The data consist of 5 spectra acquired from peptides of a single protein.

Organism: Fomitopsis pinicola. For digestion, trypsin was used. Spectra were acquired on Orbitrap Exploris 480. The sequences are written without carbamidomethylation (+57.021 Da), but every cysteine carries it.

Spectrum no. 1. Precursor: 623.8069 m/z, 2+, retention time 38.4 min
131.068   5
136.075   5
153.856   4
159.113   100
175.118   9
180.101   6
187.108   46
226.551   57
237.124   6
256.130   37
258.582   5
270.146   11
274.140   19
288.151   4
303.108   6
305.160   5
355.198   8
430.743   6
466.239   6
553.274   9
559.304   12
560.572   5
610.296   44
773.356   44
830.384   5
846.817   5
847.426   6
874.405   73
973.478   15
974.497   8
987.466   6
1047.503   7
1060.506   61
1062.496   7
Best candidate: SVSVTYGSGSFR 99%
Peak labels:
- a2, 159.113
- y8, 874.405
- y10, 1060.506
- b2, 187.108
- y6, 610.296
- y7, 773.356
- b3-18, 256.130
- b3, 274.140
- y9, 973.478
- y5, 553.274
- y1, 175.118
- b4-18, 355.198
- y4, 466.239
- y2-17, 305.160
- imm. Y, 136.075

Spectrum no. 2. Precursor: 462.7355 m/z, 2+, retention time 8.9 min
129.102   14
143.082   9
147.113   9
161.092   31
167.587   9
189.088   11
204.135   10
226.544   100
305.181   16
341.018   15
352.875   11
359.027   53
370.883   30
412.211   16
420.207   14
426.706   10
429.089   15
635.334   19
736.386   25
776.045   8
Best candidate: TSTSKDTGK 99%
Peak labels:
- a2, 161.092
- y7, 736.386
- y6, 635.334
- y3, 305.181
- y8^2, 412.211
- y4, 420.207
- y1-18, 129.102
- b2, 189.088
- y2, 204.135
- y1, 147.113

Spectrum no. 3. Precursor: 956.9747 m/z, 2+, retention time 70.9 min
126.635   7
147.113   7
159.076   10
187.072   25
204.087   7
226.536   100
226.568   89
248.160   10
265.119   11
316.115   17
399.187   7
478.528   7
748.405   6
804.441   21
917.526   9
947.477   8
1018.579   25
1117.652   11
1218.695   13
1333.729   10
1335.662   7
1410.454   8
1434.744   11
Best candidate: GEEYTDTVTLGDGLTITK 99%
Peak labels:
- b2, 187.072
- y10, 1018.579
- y8, 804.441
- b3, 316.115
- y12, 1218.695
- y14, 1434.744
- y11, 1117.652
- y13, 1333.729
- y2, 248.160
- a2, 159.076
- y9, 917.526
- y1, 147.113

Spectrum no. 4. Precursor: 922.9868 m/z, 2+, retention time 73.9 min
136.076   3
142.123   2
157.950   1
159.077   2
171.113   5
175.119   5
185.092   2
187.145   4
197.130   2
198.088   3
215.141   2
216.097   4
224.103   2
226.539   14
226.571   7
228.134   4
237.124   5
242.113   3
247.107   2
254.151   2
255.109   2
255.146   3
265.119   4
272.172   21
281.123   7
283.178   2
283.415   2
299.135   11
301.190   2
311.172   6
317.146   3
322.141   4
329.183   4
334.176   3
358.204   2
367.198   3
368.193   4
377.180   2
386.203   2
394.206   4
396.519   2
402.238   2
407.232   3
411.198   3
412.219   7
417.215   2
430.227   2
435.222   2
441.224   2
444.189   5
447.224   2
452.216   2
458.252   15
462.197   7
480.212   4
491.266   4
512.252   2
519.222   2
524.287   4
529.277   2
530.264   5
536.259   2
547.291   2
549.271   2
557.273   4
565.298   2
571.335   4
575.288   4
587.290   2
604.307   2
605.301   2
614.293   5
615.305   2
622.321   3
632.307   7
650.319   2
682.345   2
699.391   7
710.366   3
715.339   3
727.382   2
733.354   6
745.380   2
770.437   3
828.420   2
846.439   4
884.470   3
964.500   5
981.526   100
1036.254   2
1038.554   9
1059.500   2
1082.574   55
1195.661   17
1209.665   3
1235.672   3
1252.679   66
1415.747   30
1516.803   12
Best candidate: IGGTTYGLTPNAQIWPR 99%
Peak labels:
- y8, 981.526
- y11, 1252.679
- y9, 1082.574
- y12, 1415.747
- y2, 272.172
- y10, 1195.661
- y3, 458.252
- y13, 1516.803
- b5-18, 412.219
- y5, 699.391
- b7-18, 632.307
- b4-18, 311.172
- internal-TY-28, 237.124
- b2, 171.113
- y1, 175.119
- y8-17, 964.500
- b3, 228.134
- internal-TY, 265.119
- b9-18, 846.439
- internal-TYG, 322.141
- b4, 329.183
- internal-LT-28, 187.145
- b6-18, 575.288
- y8^2, 491.266
- internal-PNAQI, 524.287
- internal-GGT, 216.097
- y4, 571.335
- imm. Y, 136.076
- internal-PNAQ, 411.198
- internal-YGL, 334.176
- y7, 884.470
- y6, 770.437
- y2-17, 255.146
- internal-GGTT, 317.146
- a7, 622.321
- internal-GGT-18, 198.088
- y11-17, 1235.672
- internal-PNAQIW, 710.366
- internal-LT-18, 197.130
- a4, 301.190
- b7, 650.319
- a5, 402.238
- b8-18, 745.380
- internal-TYGL, 435.222
- internal-LT, 215.141
- y3-17, 441.224
- internal-GT, 159.077
- b5, 430.227
- internal-TY-18, 247.107

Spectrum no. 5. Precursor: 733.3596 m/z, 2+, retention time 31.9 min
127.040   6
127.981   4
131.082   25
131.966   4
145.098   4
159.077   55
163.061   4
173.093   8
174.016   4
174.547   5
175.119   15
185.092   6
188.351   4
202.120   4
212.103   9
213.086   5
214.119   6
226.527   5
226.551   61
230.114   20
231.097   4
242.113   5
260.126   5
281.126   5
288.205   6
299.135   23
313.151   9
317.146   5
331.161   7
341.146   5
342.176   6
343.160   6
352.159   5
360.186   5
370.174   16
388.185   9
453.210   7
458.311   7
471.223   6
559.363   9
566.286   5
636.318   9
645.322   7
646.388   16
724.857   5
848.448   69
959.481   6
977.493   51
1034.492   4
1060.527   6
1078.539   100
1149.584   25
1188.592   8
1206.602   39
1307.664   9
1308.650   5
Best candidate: SATGATEDSSTGLLR 99%
Peak labels:
- y10, 1078.539
- y8, 848.448
- b2, 159.077
- y9, 977.493
- y12, 1206.602
- y11, 1149.584
- a2, 131.082
- b4-18, 299.135
- internal-ATG, 230.114
- y6, 646.388
- b5-18, 370.174
- y1, 175.119
- y13, 1307.664
- internal-ATG-18, 212.103
- b5, 388.185
- y5, 559.363
- y12-18, 1188.592
- internal-AT, 173.093
- y4, 458.311
- internal-TGAT, 331.161
- y13-18^2, 645.322
- y10-18, 1060.527
- y9-18, 959.481
- b6-18, 471.223
- y2, 288.205
- y11-18^2, 566.286
- b3-18, 242.113
- internal-TE-18, 213.086
- b3, 260.126
- b4, 317.146
- prec-17^2, 724.857
- internal-TE, 231.097
- internal-AT-28, 145.098

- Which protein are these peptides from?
  Peptidase A1 domain-containing protein (FOMPIDRAFT_1022024, S8G0A7, Fomitopsis schrenkii).

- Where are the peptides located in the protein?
  TSTSKDTGK (116-124), SVSVTYGSGSFR (125-136), GEEYTDTVTLGDGLTITK (137-154), SATGATEDSSTGLLR (296-310), IGGTTYGLTPNAQIWPR (326-342).

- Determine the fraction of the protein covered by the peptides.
  covered=71; length=406 residues; coverage=17%